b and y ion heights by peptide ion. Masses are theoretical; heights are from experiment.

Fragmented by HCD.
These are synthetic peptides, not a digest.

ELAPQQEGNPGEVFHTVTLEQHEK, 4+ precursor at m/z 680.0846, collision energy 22
243.134 ... 12 <b2>
314.171 ... 12 <b3>
584.297 ... 46 <y15^3>
622.311 ... 4 <y16^3>
641.318 ... 10 <y17^3>
667.341 ... 4 <b6>
684.332 ... 8 <y18^3>
684.849 ... 4 <y11^2>
727.019 ... 8 <y19^3>
734.383 ... 6 <y12^2>
769.705 ... 2 <y20^3>
796.384 ... 16 <b7>
798.904 ... 6 <y13^2>
802.056 ... 100 <y21^3>
825.735 ... 26 <y22^3>
827.415 ... 10 <y14^2>
875.942 ... 48 <y15^2>
932.963 ... 4 <y16^2>
961.474 ... 12 <y17^2>
967.448 ... 6 <b9>
1025.995 ... 4 <y18^2>

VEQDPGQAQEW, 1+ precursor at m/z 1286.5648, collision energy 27
205.097 ... 1 <y1>
229.118 ... 1 <b2>
357.177 ... 1 <b3>
462.198 ... 2 <y3>
472.204 ... 7 <b4>
533.235 ... 1 <y4>
569.257 ... 2 <b5>
626.278 ... 4 <b6>
661.294 ... 2 <y5>
718.315 ... 2 <y6>
754.337 ... 30 <b7>
815.368 ... 100 <y7>
825.374 ... 37 <b8>
930.395 ... 10 <y8>
953.432 ... 18 <b9>
1058.454 ... 5 <y9>
1082.475 ... 22 <b10>

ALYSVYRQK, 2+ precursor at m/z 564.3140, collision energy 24
147.113 ... 6 <y1>
185.128 ... 29 <b2>
275.171 ... 4 <y2>
348.192 ... 14 <b3>
390.722 ... 10 <y6^2>
431.272 ... 10 <y3>
435.224 ... 6 <b4>
472.253 ... 100 <y7^2>
528.795 ... 17 <y8^2>
534.292 ... 3 <b5>
594.336 ... 39 <y4>
693.404 ... 18 <y5>
780.436 ... 64 <y6>
853.457 ... 5 <b7>
943.500 ... 63 <y7>
981.515 ... 7 <b8>

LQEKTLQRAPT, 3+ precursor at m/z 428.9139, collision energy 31
120.066 ... 57 <y1>
217.118 ... 79 <y2>
242.150 ... 32 <b2>
288.155 ... 7 <y3>
444.257 ... 39 <y4>
457.775 ... 50 <y8^2>
499.287 ... 7 <b4>
522.296 ... 64 <y9^2>
534.812 ... 7 <b9^2>
572.315 ... 79 <y5>
586.325 ... 61 <y10^2>
685.399 ... 57 <y6>
786.447 ... 100 <y7>
914.542 ... 18 <y8>

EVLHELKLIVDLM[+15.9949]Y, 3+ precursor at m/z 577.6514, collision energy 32
182.081 ... 100 <y1>
229.118 ... 17 <b2>
240.134 ... 2 <b4^2>
329.117 ... 16 <y2>
342.202 ... 4 <b3>
479.261 ... 5 <b4>
481.787 ... 9 <b8^2>
538.329 ... 9 <b9^2>
587.863 ... 8 <b10^2>
608.304 ... 9 <b5>
645.377 ... 69 <b11^2>
701.919 ... 24 <b12^2>
721.388 ... 14 <b6>
775.437 ... 4 <b13^2>
849.483 ... 5 <b7>
962.567 ... 6 <b8>
1075.651 ... 3 <b9>

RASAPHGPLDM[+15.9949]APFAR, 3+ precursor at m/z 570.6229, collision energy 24
310.667 ... 45 <b6^2>
339.178 ... 55 <b7^2>
386.215 ... 9 <b4>
444.246 ... 27 <b9^2>
490.277 ... 18 <y4>
501.759 ... 55 <b10^2>
517.260 ... 55 <y9^2>
545.771 ... 100 <y10^2>
561.314 ... 18 <y5>
575.277 ... 18 <b11^2>
610.796 ... 18 <b12^2>
620.326 ... 73 <b6>
677.348 ... 27 <b7>
708.350 ... 27 <y6>
823.377 ... 18 <y7>
1033.514 ... 18 <y9>
1090.535 ... 18 <y10>

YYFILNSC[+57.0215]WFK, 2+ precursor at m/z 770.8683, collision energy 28
147.113 ... 9 <y1>
294.181 ... 11 <y2>
327.134 ... 91 <b2>
474.202 ... 64 <b3>
477.729 ... 2 <y7^2>
480.261 ... 8 <y3>
587.286 ... 19 <b4>
607.805 ... 5 <y9^2>
640.291 ... 10 <y4>
689.337 ... 2 <y10^2>
700.370 ... 5 <b5>
727.323 ... 45 <y5>
814.413 ... 1 <b6>
841.366 ... 84 <y6>
954.450 ... 100 <y7>
1067.534 ... 53 <y8>
1214.603 ... 79 <y9>
1377.666 ... 5 <y10>